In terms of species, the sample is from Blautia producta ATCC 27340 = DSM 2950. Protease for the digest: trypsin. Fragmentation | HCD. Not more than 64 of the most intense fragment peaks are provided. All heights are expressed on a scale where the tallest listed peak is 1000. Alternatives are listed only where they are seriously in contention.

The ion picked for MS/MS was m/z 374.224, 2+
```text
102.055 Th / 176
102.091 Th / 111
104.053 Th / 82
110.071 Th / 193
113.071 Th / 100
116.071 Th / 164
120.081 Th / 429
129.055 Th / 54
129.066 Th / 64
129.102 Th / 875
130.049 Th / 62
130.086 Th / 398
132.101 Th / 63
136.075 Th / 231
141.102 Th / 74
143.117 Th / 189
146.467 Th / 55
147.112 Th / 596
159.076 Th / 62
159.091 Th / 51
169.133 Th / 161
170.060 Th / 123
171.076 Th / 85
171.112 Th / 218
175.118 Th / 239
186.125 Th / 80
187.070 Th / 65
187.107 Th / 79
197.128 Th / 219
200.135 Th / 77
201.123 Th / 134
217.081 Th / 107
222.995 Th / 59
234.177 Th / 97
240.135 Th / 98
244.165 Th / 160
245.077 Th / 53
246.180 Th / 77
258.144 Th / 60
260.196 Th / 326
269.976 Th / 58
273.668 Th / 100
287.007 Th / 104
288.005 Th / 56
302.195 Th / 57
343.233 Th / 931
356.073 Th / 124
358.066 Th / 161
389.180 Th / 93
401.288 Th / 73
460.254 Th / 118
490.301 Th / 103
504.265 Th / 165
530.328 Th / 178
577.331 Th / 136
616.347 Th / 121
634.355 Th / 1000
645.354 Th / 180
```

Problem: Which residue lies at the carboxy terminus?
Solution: Lysine [K].

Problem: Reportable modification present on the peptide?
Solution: None to report.

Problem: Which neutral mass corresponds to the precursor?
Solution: From (m/z − 1.00728) × 2 we get 746.433 Da.

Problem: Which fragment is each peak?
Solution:
mz,ion
147.112,y(1) +K
246.180,y(2) +V
343.233,y(3) +P
490.301,y(4) +F
577.331,y(5) +S
634.355,y(6) +G
171.112,b(2) +LG
258.144,b(3) +S
129.102,y(1)-H2O
130.086,y(1)-NH3
616.347,y(6)-H2O
240.135,b(3)-H2O
143.117,a(2)
169.133,PV-CO internal
197.128,PV internal
389.180,GSFP internal
120.081,immonium F

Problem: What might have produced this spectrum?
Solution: LGSFPVK - firm, 99%

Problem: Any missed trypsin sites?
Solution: No missed cleavages.

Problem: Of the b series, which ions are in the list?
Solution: b2 and b3.